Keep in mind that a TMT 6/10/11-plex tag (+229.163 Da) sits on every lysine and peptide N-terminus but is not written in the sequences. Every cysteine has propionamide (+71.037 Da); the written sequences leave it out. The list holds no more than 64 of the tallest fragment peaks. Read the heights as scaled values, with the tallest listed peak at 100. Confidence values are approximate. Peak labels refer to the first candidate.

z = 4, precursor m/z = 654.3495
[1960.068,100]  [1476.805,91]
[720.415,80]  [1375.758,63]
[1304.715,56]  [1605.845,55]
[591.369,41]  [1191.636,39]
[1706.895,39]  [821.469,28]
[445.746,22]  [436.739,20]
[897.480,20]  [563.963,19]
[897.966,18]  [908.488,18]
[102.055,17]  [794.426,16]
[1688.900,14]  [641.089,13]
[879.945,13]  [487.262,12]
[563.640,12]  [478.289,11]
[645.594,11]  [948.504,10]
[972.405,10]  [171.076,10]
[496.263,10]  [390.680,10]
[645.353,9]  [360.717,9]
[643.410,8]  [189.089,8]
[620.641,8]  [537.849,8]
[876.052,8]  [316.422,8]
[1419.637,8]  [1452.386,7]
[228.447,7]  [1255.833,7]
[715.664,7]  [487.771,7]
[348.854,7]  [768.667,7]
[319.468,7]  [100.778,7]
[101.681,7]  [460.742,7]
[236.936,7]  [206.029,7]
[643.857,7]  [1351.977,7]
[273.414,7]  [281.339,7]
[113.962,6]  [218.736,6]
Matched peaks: y7 = 1191.636; y8 +L = 1304.715; y9 +A = 1375.758; y10 +T = 1476.805; y11 +E = 1605.845; y12 +T = 1706.895; y13^2 +S = 897.480; b2 +TF = 478.289; b3 +L = 591.369; b4 +E = 720.415; b5 +T = 821.469; b6 +S = 908.488; y3-18 = 643.410; y8-18^2 = 643.857; y11-18^2 = 794.426; y12-18 = 1688.900; internal TS-18 = 171.076; internal TS = 189.089; imm(E) = 102.055
Candidate peptides:
#1 TFLETSTETALTNEWEKR	confident
PTMs: only the fixed ones
Calculated monoisotopic mass: 2613.3692 Da
Mass error: -0.1 ppm
Bonds covered: 10 of 17
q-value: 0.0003
Protein: Band 4.1-like protein 3 (Epb41l3, Q9WV92)
Protein's organism: Mus musculus
Measured neutral mass: 2613.369 Da
Order taken from the database: T1-F2, T12-R18

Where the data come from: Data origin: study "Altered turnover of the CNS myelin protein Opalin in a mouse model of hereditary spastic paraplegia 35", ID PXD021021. Sample: Mus musculus. Sample details: material: brain myelin; mixed conditions: wild type and FA2H knockout at 6, 13 and 17 months. Proteins were cut into peptides with trypsin. The peptides were measured on LTQ Orbitrap Velos. Note that fragments of known charge are reported as if singly charged.